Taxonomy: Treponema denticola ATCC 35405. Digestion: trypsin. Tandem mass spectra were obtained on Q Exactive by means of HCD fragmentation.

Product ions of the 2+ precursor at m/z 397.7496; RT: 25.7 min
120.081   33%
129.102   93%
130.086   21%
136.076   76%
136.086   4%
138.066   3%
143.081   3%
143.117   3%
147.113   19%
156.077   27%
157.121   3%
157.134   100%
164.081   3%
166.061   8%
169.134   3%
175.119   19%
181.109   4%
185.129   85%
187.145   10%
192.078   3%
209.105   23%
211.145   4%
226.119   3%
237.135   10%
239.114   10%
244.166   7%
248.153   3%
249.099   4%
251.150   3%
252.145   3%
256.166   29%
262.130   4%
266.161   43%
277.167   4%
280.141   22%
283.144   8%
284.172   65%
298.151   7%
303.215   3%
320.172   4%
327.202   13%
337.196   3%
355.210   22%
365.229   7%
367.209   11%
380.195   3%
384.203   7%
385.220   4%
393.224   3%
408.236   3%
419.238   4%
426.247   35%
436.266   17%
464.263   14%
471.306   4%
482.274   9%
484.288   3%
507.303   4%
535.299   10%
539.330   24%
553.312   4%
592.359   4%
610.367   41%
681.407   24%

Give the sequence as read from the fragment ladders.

The uncharged mass of the precursor at m/z 397.7496 (2+) is 793.485 Da.

Series: y; read from: C-terminus; start: water plus a proton (19.018):
y1 147.113: +128.095 = K
y2 284.172: +137.059 = H
y3 355.210: +71.038 = A
y4 426.247: +71.037 = A
y5 539.330: +113.083 = L/I
y6 610.367: +71.037 = A
y7 681.407: +71.040 = A
From the final y ion to the full peptide (MH+): 113.08 = L/I

b series from the N-terminal end, starting value H+ (1.007):
b2 185.129: +184.122 = a gap that may be A + L/I (this step gives no order)
b3 256.166: +71.037 = A

The peptide LAALAAHK is the match, with a theoretical mass of 793.481 Da. These steps cannot tell L from I.

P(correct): 99%
Matched peaks: 129.102: y1-18, 130.086: y1-17, 143.081: internal AA, 147.113: y1, 157.134: a2, 181.109: internal AH-28, 185.129: b2, 209.105: internal AH, 256.166: b3, 266.161: y2-18, 280.141: internal AAH, 284.172: y2, 327.202: internal AALA, 355.210: y3, 393.224: internal LAAH, 408.236: y4-18, 426.247: y4, 539.330: y5, 610.367: y6, 681.407: y7